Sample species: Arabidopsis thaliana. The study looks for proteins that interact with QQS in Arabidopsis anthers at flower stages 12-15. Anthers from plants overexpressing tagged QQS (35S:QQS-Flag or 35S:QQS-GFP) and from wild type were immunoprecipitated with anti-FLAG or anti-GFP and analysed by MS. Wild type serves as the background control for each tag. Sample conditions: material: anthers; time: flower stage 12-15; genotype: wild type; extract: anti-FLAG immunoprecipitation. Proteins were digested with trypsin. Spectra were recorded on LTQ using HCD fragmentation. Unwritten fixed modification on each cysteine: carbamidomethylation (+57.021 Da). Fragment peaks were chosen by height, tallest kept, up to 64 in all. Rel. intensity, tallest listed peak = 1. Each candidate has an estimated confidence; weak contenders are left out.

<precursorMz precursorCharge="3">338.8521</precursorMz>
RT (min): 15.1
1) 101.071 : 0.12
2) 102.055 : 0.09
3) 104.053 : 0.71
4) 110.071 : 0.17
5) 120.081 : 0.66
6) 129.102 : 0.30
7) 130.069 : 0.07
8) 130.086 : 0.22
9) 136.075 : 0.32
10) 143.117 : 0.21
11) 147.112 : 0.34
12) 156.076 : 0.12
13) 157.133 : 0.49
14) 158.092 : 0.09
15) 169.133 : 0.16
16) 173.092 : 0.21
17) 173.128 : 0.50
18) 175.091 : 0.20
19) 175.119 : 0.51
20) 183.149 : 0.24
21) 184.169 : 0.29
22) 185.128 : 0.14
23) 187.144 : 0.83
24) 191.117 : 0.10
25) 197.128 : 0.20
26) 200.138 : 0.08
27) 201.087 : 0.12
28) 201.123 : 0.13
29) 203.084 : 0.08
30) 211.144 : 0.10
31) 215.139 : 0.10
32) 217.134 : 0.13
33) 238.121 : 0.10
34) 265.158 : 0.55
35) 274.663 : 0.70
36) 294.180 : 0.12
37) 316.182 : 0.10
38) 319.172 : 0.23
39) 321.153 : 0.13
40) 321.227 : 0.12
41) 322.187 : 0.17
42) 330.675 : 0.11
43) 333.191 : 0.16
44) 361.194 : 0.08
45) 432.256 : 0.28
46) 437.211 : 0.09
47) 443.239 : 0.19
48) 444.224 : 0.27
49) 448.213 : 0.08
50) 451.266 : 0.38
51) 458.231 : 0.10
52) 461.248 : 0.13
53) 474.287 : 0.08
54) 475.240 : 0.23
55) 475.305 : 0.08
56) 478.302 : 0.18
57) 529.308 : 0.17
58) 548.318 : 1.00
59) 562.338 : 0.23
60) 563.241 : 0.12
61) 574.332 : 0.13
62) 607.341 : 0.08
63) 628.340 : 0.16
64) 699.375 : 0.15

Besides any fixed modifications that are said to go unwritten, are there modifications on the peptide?
Modifications to report: none.

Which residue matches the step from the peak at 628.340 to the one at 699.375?
Delta = 71.035; match: alanine (A) (residue mass 71.037).

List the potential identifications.
ALMAGLSSHK (0.99)

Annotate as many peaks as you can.
m/z 147.112: y_1
m/z 458.231: y_4
m/z 628.340: y_6
m/z 699.375: y_7
m/z 185.128: b_2
m/z 444.224: b_5
m/z 129.102: y_1-H2O
m/z 130.086: y_1-NH3
m/z 157.133: a_2
m/z 104.053: imm. M
m/z 110.071: imm. H

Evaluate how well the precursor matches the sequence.
m/z (calc) = 338.8515; error = +1.6 ppm.